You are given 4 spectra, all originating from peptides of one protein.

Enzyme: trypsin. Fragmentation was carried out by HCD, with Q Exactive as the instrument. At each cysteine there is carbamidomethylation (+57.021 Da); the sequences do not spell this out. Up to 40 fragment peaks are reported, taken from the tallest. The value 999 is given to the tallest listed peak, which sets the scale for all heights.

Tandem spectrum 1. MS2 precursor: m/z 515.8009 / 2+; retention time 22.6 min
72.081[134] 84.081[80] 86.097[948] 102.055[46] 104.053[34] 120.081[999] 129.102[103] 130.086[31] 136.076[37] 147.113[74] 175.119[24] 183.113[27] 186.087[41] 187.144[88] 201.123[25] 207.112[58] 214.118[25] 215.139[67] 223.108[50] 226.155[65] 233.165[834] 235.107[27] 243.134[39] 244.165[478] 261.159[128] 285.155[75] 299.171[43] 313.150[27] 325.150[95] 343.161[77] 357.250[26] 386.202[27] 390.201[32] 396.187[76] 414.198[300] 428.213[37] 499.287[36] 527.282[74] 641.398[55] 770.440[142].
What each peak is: [(120.081, "imm. F"), (86.097, "imm. L/I"), (233.165, "a(2)"), (244.165, "y(2)"), (414.198, "EVNA internal"), (770.440, "y(7)"), (72.081, "imm. V"), (261.159, "b(2)"), (129.102, "y(1)-H2O"), (325.150, "EVN-H2O internal"), (84.081, "imm. K-NH3"), (343.161, "EVN internal"), (285.155, "VNA internal"), (147.113, "y(1)"), (215.139, "IE-CO internal"), (226.155, "y(2)-H2O"), (641.398, "y(6)"), (102.055, "imm. E"), (299.171, "NAI internal"), (186.087, "NA internal"), (243.134, "IE internal"), (390.201, "b(3)"), (130.086, "y(1)-NH3"), (357.250, "y(3)"), (214.118, "VN internal")]
Plausible peptides:
- FIEVNAIPK - 99%

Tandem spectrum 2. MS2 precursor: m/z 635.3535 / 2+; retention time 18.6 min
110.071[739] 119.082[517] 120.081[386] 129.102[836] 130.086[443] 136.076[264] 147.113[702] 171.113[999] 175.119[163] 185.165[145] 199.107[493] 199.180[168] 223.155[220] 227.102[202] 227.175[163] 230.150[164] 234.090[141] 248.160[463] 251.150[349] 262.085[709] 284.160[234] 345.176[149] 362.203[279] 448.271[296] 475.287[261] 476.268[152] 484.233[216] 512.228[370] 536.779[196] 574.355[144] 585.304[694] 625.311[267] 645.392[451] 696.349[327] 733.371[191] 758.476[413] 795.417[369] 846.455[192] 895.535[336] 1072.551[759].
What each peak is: [(171.113, "AV internal"), (129.102, "y(1)-H2O"), (110.071, "imm. H"), (262.085, "b(2)"), (147.113, "y(1)"), (248.160, "y(2)"), (645.392, "y(6)"), (130.086, "y(1)-NH3"), (758.476, "y(7)"), (512.228, "b(4)"), (795.417, "b(7)"), (251.150, "LH internal"), (895.535, "y(8)"), (696.349, "b(6)"), (448.271, "y(8)(2+)"), (362.203, "y(3)"), (625.311, "b(5)"), (475.287, "y(4)"), (223.155, "LH-CO internal"), (484.233, "a(4)"), (230.150, "y(2)-H2O"), (345.176, "y(3)-NH3"), (574.355, "y(5)"), (234.090, "a(2)")]
Plausible peptides:
- TCLHLAVLNTK - 99%

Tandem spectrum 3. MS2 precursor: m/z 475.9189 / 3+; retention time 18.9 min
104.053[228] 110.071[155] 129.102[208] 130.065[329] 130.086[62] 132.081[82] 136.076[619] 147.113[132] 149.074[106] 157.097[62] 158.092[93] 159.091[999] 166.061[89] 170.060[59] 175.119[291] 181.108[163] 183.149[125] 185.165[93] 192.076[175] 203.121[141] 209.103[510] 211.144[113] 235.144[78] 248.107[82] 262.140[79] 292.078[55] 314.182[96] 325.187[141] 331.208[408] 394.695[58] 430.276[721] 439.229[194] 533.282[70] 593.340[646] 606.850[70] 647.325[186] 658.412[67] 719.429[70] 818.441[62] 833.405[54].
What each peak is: [(159.091, "imm. W"), (430.276, "y(4)"), (593.340, "y(5)"), (136.076, "imm. Y"), (209.103, "b(2)"), (331.208, "y(3)"), (175.119, "y(1)"), (129.102, "VG-CO internal"), (439.229, "PLNN internal"), (647.325, "b(6)"), (181.108, "a(2)"), (110.071, "imm. H"), (325.187, "PLN internal"), (183.149, "PL-CO internal"), (211.144, "PL internal"), (314.182, "y(3)-NH3"), (158.092, "y(1)-NH3"), (533.282, "b(5)"), (157.097, "VG internal"), (833.405, "b(7)")]
Plausible peptides:
- AHPLNNWYVGVR - 99%

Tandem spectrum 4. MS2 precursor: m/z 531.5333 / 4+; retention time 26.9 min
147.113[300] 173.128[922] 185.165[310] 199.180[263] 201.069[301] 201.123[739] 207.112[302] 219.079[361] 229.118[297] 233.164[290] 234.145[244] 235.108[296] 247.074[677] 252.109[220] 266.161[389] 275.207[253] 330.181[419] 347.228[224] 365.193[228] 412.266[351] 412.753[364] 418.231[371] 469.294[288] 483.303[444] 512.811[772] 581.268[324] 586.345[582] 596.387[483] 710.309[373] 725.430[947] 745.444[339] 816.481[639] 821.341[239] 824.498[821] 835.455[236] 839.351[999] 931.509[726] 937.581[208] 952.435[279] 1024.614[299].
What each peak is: [(839.351, "b(7)"), (725.430, "y(6)"), (173.128, "SL-CO internal"), (824.498, "y(7)"), (512.811, "y(9)(2+)"), (201.123, "SL internal"), (586.345, "y(10)(2+)"), (596.387, "y(5)"), (483.303, "y(4)"), (266.161, "HK internal"), (710.309, "b(6)"), (412.753, "y(7)(2+)"), (412.266, "y(3)"), (581.268, "b(5)"), (207.112, "FS-CO internal"), (147.113, "y(1)"), (1024.614, "y(9)"), (229.118, "VE internal"), (235.108, "FS internal"), (469.294, "y(8)(2+)"), (952.435, "b(8)"), (275.207, "y(2)"), (821.341, "b(7)-H2O"), (365.193, "b(3)"), (252.109, "NH internal"), (937.581, "y(8)")]
Plausible peptides:
- LNHTDEELFSLVELAHKK - 99%

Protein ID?
Amidohydrolase family (COPRO5265_1117, B5Y9H8, Coprothermobacter proteolyticus).

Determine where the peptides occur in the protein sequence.
AHPLNNWYVGVR (37-48), TCLHLAVLNTK (79-89), FIEVNAIPK (115-123), LNHTDEELFSLVELAHKK (203-220).

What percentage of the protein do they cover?
50 of its 361 residues (14%).